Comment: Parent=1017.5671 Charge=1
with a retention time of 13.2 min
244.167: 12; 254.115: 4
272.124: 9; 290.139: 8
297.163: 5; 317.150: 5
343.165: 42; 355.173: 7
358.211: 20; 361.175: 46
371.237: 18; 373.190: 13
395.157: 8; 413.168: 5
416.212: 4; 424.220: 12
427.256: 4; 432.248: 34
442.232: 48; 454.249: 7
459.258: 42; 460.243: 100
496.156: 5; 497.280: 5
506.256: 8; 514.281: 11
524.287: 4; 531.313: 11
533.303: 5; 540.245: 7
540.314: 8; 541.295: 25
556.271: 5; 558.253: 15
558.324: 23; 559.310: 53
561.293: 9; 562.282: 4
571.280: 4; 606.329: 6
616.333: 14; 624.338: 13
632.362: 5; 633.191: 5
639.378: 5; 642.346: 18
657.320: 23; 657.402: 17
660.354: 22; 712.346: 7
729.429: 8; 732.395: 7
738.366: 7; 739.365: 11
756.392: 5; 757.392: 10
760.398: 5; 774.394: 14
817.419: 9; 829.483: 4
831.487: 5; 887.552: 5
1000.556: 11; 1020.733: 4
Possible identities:
1. STTAVVTNPK (99%)
Theoretical neutral mass: 1016.5502 Da | Cleavages seen: 7 of 9 | From protein: Transthyretin (TTR, P02766) | Protein's organism: Homo sapiens | Stretches of unproven order: S1-T2, P9-K10
Annotation:
244.167	y2
290.139	b3
358.211	y3
361.175	b4
371.237	int(TAVV)
432.248	a5
442.232	b5-H2O
459.258	y4
460.243	b5
531.313	a6
540.314	y5-H2O
541.295	b6-H2O
558.324	y5
559.310	b6
632.362	a7
639.378	y6-H2O
642.346	b7-H2O
657.402	y6
660.354	b7
756.392	b8-H2O
757.392	b8-NH3
774.394	b8
829.483	y8
1000.556	p-NH3

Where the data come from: The sample material stems from Homo sapiens. Sample details: material: pancreatic islets; clinical group: non-diabetic donor; treatment: none (untreated); extract: HLA class I-bound peptides (W6/32 immunoprecipitation). Undigested sample; no protease applied. Acquired on timsTOF SCP.